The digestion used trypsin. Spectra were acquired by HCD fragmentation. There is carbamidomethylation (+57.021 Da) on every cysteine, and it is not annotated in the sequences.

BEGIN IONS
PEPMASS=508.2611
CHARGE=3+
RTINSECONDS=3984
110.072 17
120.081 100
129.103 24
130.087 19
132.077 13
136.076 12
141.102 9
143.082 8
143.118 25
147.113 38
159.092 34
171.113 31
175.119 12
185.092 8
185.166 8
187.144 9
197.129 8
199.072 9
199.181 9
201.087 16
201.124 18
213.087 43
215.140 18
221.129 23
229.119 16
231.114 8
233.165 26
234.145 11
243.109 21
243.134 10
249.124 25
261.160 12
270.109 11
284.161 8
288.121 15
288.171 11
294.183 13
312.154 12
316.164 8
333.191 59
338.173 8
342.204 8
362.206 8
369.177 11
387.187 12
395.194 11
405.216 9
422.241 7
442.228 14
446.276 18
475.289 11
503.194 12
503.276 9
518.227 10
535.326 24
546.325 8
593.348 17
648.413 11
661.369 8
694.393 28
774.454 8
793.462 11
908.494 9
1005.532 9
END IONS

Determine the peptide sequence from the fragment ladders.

The neutral mass of the precursor (m/z 508.2611, 3+) is 1521.761 Da.

y ladder from the C-terminus, baseline water + proton = 19.018:
y1 147.113: +128.095 = K
y2 333.191: +186.078 = W
y3 446.276: +113.085 = L/I
y4 593.348: +147.072 = F
y5 694.393: +101.045 = T
y6 793.462: +99.069 = V
y7 908.494: +115.032 = D
y8 1005.532: +97.038 = P
Intact peptide (MH+) less the final y ion: 517.24 = unidentified residues

b ions read from the N-terminal end; the starting point is a proton (1.007):
b2 171.113: +170.106 = possibly A + V, or G + L/I (order not shown)
b4 387.187: +216.074 = possibly D + T, or E + S (order not shown)
b5 518.227: +131.040 = M

The steps fix [gap 170.106][gap 216.074]MPDVTFLWK, where a mass stands for residues that they leave open. L is written for L/I.

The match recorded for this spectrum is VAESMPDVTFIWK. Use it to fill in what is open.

VA weighs 170.106, for the gap of 170.106.
ES weighs 216.075, for the gap of 216.074.
Peptide mass: 1521.754 Da (calculated).

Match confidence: near certain
Annotated peaks: Imm-F 120.081, y2 333.191, PD internal 213.087, y1 147.113, Imm-W 159.092, b2 171.113, y5 694.393, FI-CO internal 233.165, TF internal 249.124, a2 143.118, y1-H2O 129.103, TF-CO internal 221.129, y1-NH3 130.087, y3 446.276, VT internal 201.124, y4 593.348, AE internal 201.087, AES internal 288.121, b4 387.187, PDV internal 312.154, FI internal 261.160, AES-H2O internal 270.109, y6 793.462, b4-H2O 369.177, b5 518.227, y7 908.494, y8^2+ 503.276, y8 1005.532, PD-CO internal 185.092, TFI internal 362.206, y2-NH3 316.164, TF-H2O internal 231.114